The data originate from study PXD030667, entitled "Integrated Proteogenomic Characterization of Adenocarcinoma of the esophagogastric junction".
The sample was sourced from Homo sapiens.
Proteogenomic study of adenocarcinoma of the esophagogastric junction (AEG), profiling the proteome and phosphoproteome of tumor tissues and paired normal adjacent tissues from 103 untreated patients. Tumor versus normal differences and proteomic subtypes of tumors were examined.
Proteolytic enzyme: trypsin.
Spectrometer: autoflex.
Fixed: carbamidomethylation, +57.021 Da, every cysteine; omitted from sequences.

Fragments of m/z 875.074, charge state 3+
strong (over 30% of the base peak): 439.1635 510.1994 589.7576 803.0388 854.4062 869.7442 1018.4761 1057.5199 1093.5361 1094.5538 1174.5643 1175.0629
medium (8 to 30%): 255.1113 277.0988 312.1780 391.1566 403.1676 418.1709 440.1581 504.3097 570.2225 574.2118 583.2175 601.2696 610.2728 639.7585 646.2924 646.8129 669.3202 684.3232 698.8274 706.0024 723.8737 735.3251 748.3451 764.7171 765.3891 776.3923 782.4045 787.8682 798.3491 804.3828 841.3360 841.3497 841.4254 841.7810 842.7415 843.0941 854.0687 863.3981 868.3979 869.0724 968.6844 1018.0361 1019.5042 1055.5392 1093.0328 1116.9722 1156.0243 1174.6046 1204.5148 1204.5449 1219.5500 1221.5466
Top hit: M(ox)QYAPNTQVEILPQGHES(ph)PIFK
Chance of being right: 0.60
Neutral mass: 2622.200 Da
Assignments:
439.1635	b3
504.3097	y4
510.1994	b4
601.2696	y10-H2O++
610.2728	y10++
669.3202	int. PNTQVE
869.0724	parent-H2O+++
1057.5199	y18++
1093.0328	y19++
1174.5643	y20++
1175.0629	y20++ isotope
1219.5500	y10